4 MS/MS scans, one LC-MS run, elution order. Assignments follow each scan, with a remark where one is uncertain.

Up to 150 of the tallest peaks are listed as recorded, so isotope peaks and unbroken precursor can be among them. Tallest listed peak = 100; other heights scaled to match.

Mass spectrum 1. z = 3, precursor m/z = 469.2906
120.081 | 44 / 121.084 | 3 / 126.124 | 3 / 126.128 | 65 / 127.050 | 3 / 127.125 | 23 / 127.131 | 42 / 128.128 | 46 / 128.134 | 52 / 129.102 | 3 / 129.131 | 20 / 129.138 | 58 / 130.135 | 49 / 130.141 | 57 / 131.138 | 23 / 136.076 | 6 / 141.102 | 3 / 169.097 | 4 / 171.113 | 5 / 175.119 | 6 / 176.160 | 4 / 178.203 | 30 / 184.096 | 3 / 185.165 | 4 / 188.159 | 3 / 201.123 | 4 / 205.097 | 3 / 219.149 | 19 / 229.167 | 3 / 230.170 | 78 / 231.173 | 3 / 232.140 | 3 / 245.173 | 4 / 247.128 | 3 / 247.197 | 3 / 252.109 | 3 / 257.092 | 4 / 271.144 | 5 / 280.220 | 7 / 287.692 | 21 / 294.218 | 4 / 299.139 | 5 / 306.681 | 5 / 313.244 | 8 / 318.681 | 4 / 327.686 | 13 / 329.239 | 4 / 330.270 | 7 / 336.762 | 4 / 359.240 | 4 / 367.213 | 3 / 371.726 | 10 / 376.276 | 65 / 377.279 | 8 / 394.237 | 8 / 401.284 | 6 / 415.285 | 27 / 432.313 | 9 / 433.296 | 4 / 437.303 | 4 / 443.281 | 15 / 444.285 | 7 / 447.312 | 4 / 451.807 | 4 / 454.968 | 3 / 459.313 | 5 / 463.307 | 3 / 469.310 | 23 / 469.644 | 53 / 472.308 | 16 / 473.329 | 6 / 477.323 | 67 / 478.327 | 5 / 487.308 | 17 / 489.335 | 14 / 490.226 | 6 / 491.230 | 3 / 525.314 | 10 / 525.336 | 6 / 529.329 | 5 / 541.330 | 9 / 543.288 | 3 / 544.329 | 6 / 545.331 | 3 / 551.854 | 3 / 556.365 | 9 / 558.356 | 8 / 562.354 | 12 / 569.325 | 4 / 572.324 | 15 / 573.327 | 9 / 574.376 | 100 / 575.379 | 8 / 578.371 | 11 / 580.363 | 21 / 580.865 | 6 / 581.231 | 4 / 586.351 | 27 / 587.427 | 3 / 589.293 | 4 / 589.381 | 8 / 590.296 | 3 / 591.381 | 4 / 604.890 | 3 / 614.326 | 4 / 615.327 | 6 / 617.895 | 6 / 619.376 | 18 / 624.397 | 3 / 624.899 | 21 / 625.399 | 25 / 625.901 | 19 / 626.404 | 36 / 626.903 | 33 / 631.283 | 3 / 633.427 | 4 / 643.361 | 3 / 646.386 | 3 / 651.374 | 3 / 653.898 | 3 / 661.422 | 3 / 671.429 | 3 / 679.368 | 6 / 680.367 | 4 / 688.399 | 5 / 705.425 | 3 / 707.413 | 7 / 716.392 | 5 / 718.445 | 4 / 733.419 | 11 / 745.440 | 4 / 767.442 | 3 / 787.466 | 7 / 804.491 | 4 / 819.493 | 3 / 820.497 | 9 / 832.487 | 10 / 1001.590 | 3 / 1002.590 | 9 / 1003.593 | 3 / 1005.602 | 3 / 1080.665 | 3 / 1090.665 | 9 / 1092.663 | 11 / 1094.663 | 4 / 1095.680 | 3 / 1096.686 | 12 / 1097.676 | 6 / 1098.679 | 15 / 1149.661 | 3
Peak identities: {"574.376": "y3+", "230.170": "whole tag", "477.323": "y2+", "126.128": "reporter ion", "376.276": "y1+", "129.138": "reporter ion", "130.141": "reporter ion", "128.134": "reporter ion", "130.135": "reporter ion", "128.128": "reporter ion", "120.081": "imm. F", "127.131": "reporter ion", "586.351": "int GK[TMT6plex]GN", "131.138": "reporter ion", "127.125": "reporter ion", "580.363": "y7++", "287.692": "y3++", "129.131": "reporter ion", "219.149": "a2+", "619.376": "int FGK[TMT6plex]G", "472.308": "int GK[TMT6plex]G", "562.354": "int FGK[TMT6plex]", "832.487": "b6+", "556.365": "y3-H2O+", "575.379": "y3+ isotope", "377.279": "y1+ isotope", "580.865": "y7++ isotope", "459.313": "y2-H2O+", "478.327": "y2+ isotope", "529.329": "int K[TMT6plex]GN", "745.440": "y5+", "718.445": "b5+", "804.491": "a6+", "633.427": "a4+", "661.422": "b4+", "551.854": "y6++", "653.898": "y8++", "231.173": "whole tag isotope", "126.124": "reporter ion", "121.084": "imm. F isotope"}
Proposed peptide: VFGK[TMT6plex]GNPTK[TMT6plex] (0.99)
Elemental formula: C59[13C]8H110N14[15N]2O16
Share of listed intensity explained: 55%
Backbone bonds with an ion: 8 of 8
Stretches of unproven order: none

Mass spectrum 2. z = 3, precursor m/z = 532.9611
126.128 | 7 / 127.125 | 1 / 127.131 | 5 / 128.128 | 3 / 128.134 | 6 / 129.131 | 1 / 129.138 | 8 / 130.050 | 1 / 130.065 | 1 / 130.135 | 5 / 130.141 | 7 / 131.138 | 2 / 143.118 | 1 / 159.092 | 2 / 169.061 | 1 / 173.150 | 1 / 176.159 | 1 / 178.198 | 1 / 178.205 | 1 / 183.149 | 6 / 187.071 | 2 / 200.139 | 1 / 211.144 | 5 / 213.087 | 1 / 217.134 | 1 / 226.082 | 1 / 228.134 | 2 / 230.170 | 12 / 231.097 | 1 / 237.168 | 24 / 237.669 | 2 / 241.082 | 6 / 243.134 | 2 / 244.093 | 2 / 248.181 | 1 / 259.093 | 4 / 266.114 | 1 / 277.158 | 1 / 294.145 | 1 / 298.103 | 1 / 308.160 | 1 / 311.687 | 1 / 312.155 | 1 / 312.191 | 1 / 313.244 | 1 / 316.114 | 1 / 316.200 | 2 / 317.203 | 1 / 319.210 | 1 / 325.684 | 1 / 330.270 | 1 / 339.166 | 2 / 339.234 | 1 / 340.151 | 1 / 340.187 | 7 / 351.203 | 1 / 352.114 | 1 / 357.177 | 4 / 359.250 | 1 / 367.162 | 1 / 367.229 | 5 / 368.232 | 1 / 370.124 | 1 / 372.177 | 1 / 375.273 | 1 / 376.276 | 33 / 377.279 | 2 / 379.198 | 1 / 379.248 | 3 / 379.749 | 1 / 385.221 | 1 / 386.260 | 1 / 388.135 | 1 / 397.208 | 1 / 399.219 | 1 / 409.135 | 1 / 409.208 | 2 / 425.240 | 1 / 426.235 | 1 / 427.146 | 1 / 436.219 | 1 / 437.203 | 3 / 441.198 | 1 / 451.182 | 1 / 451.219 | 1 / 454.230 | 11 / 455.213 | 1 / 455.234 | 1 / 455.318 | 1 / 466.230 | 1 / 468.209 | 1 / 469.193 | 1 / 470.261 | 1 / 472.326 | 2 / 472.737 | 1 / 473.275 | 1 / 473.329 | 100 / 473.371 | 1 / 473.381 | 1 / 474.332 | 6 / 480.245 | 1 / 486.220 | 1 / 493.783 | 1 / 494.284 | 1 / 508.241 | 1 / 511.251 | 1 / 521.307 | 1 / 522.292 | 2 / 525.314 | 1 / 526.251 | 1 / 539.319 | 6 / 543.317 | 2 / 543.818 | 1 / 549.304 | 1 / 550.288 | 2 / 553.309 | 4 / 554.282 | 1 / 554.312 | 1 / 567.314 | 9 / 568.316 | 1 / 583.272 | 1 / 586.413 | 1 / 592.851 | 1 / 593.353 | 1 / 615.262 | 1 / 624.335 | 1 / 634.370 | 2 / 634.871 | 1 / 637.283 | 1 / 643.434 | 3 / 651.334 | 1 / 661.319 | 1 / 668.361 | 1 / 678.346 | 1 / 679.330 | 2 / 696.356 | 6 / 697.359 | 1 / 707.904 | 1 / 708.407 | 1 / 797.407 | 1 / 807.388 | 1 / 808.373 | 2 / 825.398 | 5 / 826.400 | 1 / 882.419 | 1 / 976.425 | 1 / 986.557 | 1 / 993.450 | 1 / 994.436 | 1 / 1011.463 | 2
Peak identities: {"473.329": "y2+", "376.276": "y1+", "237.168": "y2++", "230.170": "whole tag", "454.230": "b4+", "567.314": "b5+", "129.138": "reporter ion", "130.141": "reporter ion", "340.187": "b3+", "126.128": "reporter ion", "474.332": "y2+ isotope", "696.356": "b6+", "241.082": "int EE-H2O", "183.149": "a2+", "128.134": "reporter ion", "539.319": "a5+", "211.144": "b2+", "825.398": "b7+", "127.131": "reporter ion", "130.135": "reporter ion", "357.177": "int LEN", "259.093": "int EE", "437.203": "b4-NH3+", "128.128": "reporter ion", "643.434": "y4+", "550.288": "b5-NH3+", "679.330": "b6-NH3+", "808.373": "b7-NH3+", "1011.463": "b9+", "244.093": "int EN", "243.134": "int LE", "228.134": "int NL", "187.071": "int EG", "237.669": "y2++ isotope", "377.279": "y1+ isotope", "131.138": "reporter ion", "339.166": "int LEN-H2O", "668.361": "a6+", "486.220": "int ENLE", "298.103": "int EEG-H2O", "678.346": "b6-H2O+", "426.235": "a4+", "316.114": "int EEG", "129.131": "reporter ion", "127.125": "reporter ion", "807.388": "b7-H2O+", "455.318": "y2-H2O+", "200.139": "int NL-CO", "470.261": "int LENL", "586.413": "y3+", "312.191": "a3+", "370.124": "int EEE-H2O", "697.359": "b6+ isotope", "993.450": "b9-H2O+", "372.177": "int LEE", "397.208": "int EGLP", "455.234": "b4+ isotope", "994.436": "b9-NH3+", "549.304": "b5-H2O+", "436.219": "b4-H2O+", "388.135": "int EEE", "797.407": "a7+", "231.097": "int EE-CO", "169.061": "int EG-H2O", "359.250": "y1-NH3+", "226.082": "int EN-H2O", "826.400": "b7+ isotope", "568.316": "b5+ isotope"}
Proposed peptide: PLENLEEEGLPK[TMT6plex] (0.99)
Elemental formula: C68[13C]4H118N15[15N]O24
Share of listed intensity explained: 81%
Backbone bonds with an ion: 10 of 11
Stretches of unproven order: P1-L2

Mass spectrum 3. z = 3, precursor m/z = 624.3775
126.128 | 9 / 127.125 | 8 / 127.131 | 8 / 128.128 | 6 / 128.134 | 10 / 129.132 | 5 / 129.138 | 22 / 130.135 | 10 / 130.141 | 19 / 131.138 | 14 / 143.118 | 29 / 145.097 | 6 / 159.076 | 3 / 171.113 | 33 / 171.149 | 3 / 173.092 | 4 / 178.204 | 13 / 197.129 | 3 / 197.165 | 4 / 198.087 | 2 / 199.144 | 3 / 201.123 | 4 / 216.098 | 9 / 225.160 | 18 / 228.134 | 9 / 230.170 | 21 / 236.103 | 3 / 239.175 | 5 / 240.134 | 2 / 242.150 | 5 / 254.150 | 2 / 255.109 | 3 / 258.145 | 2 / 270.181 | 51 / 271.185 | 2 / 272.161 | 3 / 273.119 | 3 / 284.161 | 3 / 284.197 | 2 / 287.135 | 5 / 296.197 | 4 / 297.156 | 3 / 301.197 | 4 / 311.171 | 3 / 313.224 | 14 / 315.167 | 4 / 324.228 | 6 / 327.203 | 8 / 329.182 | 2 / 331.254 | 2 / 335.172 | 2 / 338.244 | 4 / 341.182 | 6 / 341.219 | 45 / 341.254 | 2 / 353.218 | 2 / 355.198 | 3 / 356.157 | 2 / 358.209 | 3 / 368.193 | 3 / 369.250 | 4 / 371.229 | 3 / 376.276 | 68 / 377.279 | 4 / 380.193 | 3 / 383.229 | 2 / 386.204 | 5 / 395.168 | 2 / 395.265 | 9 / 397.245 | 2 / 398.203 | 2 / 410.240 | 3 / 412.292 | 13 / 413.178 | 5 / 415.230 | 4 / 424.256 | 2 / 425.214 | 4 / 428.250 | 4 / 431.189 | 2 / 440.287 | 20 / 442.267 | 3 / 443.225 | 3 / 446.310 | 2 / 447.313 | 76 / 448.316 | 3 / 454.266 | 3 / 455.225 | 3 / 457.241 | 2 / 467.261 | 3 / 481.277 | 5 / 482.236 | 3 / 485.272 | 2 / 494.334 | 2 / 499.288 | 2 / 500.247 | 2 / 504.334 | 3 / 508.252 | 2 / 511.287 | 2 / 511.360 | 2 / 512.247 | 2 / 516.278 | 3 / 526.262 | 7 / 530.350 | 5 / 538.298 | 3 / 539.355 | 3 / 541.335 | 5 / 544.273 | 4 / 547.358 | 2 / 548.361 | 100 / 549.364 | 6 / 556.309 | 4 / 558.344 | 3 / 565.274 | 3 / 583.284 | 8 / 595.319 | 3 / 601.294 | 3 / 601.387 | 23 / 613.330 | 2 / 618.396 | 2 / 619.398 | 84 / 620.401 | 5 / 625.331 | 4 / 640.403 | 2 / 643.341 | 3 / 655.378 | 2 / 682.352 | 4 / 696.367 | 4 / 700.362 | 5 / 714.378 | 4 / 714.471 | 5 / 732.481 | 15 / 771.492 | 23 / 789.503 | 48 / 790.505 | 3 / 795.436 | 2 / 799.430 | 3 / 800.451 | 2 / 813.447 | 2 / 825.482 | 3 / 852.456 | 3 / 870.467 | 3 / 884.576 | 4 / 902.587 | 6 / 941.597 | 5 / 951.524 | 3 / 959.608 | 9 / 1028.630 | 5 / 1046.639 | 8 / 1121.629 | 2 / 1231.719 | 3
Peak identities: {"548.361": "y3+", "619.398": "y4+", "447.313": "y2+", "376.276": "y1+", "270.181": "b3+", "789.503": "y6+", "341.219": "b4+", "171.113": "b2+", "143.118": "a2+", "601.387": "y4-H2O+", "771.492": "y6-H2O+", "129.138": "reporter ion", "230.170": "whole tag", "440.287": "b5+", "130.141": "reporter ion", "732.481": "y5+", "313.224": "a4+", "131.138": "reporter ion", "412.292": "a5+", "128.134": "reporter ion", "130.135": "reporter ion", "126.128": "reporter ion", "228.134": "int GLG", "959.608": "y8+", "216.098": "int TGG", "127.125": "reporter ion", "127.131": "reporter ion", "1046.639": "y9+", "549.364": "y3+ isotope", "902.587": "y7+", "145.097": "int AT-CO", "128.128": "reporter ion", "620.401": "y4+ isotope", "714.471": "y5-H2O+", "129.132": "reporter ion", "242.150": "int GLA", "941.597": "y8-H2O+", "1028.630": "y9-H2O+", "530.350": "y3-H2O+", "287.135": "int TGGA", "884.576": "y7-H2O+", "315.167": "int VTGG", "201.123": "int VT", "377.279": "y1+ isotope", "369.250": "int VAVV", "173.092": "int AT", "301.197": "y4-H2O++", "448.316": "y2+ isotope", "539.355": "b6+", "159.076": "int TG", "790.505": "y6+ isotope", "951.524": "b12-H2O+", "171.149": "int VV-CO", "273.119": "int GGAS", "371.229": "int AVVT", "1231.719": "y12+", "825.482": "b10+", "199.144": "int VV", "258.145": "int VTG", "240.134": "int VTG-H2O", "271.185": "b3+ isotope", "198.087": "int TGG-H2O", "511.360": "a6+", "329.182": "int ASGL", "1121.629": "b14-H2O+", "284.197": "int LVA", "640.403": "b7+"}
Proposed peptide: GLVAVVTGGASGLGLATAK[TMT6plex] (0.99)
Elemental formula: C80[13C]4H148N21[15N]O25
Share of listed intensity explained: 76%
Backbone bonds with an ion: 15 of 18
Stretches of unproven order: G1-L2, G8-A10

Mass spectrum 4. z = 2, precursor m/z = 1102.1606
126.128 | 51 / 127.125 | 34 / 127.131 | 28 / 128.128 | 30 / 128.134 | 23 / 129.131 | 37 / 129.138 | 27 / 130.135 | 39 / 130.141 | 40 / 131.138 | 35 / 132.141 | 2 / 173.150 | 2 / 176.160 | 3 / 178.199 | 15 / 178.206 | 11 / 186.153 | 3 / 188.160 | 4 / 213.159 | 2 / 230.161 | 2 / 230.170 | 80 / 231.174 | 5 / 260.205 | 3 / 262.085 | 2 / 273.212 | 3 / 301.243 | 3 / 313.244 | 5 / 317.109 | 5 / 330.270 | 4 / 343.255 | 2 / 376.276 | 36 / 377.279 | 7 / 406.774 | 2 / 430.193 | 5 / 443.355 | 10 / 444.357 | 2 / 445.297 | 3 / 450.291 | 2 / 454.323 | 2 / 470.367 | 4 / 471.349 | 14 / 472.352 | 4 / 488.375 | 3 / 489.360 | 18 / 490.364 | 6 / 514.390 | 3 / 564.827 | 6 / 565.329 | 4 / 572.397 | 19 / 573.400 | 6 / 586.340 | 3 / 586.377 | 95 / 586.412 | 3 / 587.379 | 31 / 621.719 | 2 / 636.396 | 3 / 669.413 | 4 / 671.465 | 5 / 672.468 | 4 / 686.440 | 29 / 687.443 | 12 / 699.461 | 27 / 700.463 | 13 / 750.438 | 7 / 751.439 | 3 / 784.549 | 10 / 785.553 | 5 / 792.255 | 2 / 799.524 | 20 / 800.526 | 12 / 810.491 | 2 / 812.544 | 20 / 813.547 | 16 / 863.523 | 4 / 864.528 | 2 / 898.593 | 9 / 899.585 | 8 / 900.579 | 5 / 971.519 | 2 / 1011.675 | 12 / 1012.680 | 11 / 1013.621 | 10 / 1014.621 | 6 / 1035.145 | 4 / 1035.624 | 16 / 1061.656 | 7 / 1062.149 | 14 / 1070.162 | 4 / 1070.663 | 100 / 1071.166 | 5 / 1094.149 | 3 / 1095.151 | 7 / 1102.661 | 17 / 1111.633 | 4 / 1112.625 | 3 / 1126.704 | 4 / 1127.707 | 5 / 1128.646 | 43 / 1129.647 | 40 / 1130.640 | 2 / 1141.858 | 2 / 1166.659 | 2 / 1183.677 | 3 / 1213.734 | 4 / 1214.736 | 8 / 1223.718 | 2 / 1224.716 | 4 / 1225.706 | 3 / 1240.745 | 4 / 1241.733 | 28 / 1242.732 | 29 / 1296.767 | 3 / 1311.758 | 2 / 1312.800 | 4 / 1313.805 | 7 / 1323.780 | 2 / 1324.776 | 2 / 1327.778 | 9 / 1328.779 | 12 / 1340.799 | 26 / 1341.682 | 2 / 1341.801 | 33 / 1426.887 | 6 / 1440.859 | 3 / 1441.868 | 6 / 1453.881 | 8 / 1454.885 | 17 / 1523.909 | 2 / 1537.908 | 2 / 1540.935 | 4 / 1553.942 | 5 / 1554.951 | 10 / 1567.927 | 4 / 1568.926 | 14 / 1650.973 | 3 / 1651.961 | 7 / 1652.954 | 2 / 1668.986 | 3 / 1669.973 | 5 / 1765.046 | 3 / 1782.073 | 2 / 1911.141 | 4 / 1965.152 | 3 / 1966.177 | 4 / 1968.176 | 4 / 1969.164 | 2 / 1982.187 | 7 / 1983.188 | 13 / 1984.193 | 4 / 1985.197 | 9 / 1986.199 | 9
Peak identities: {"586.377": "b3+", "230.170": "whole tag", "126.128": "reporter ion", "1128.646": "b8+", "130.141": "reporter ion", "1129.647": "b8+ isotope", "130.135": "reporter ion", "129.131": "reporter ion", "376.276": "y1+", "131.138": "reporter ion", "127.125": "reporter ion", "1341.801": "b10+ isotope", "587.379": "b3+ isotope", "128.128": "reporter ion", "686.440": "y4-CH4SO+", "1242.732": "b9+ isotope", "127.131": "reporter ion", "1241.733": "b9+", "129.138": "reporter ion", "699.461": "b4+", "1340.799": "b10+", "128.134": "reporter ion", "812.544": "b5+", "799.524": "y5-CH4SO+", "572.397": "y3-CH4SO+", "489.360": "y2+", "813.547": "b5+ isotope", "471.349": "b2+", "700.463": "b4+ isotope", "1011.675": "y7-CH4SO+", "687.443": "y4-CH4SO+ isotope", "1328.779": "y10-CH4SO+ isotope", "800.526": "y5-CH4SO+ isotope", "1012.680": "y7-CH4SO+ isotope", "443.355": "a2+", "1013.621": "b7+", "784.549": "a5+", "898.593": "y6-CH4SO+", "1327.778": "y10-CH4SO+", "1453.881": "b11+", "899.585": "b6+", "750.438": "y4+", "377.279": "y1+ isotope", "1014.621": "b7+ isotope", "564.827": "b8++", "573.400": "y3-CH4SO+ isotope", "490.364": "y2+ isotope", "671.465": "a4+", "317.109": "int SND", "430.193": "int LSND", "1127.707": "y8-CH4SO+ isotope", "785.553": "a5+ isotope", "1553.942": "y12-CH4SO+", "231.174": "whole tag isotope", "863.523": "y5+", "330.270": "a1+", "565.329": "b8++ isotope", "1312.800": "a10+", "1213.734": "a9+", "472.352": "b2+ isotope", "672.468": "a4+ isotope", "1070.162": "prec-CH4SO++", "1126.704": "y8-CH4SO+", "1567.927": "b12+", "1240.745": "y9-CH4SO+", "636.396": "y3+", "751.439": "y4+ isotope", "1440.859": "y11-CH4SO+", "1650.973": "b13-CH4SO+", "1323.780": "b10-NH3+", "1324.776": "b10-NH3+ isotope", "132.141": "reporter ion isotope", "1223.718": "b9-H2O+", "444.357": "a2+ isotope", "864.528": "y5+ isotope", "454.323": "b2-NH3+"}
Proposed peptide: K[TMT6plex]LDILSNDLVINM[Oxidation]LK[TMT6plex] (0.80); or [TMT6plex]-KLDILSNDLVINM[Oxidation]LK[TMT6plex] (0.20)
Too few site-determining ions to place the modification firmly.

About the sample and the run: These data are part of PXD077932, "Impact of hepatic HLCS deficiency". organism=Mus musculus. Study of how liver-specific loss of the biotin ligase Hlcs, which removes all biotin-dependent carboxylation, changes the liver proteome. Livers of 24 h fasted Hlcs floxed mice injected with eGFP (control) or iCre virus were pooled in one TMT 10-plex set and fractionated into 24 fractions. Sample details: run type: fraction series; material: liver; genotype: Hlcs floxed; time: 24 h fasted; tmt mix: eGFP-injected control and iCre-injected Hlcs liver knockout; fraction: 11. Proteins were subjected to digestion with trypsin. The instrument was Orbitrap Fusion Lumos, and the fragmentation method was HCD.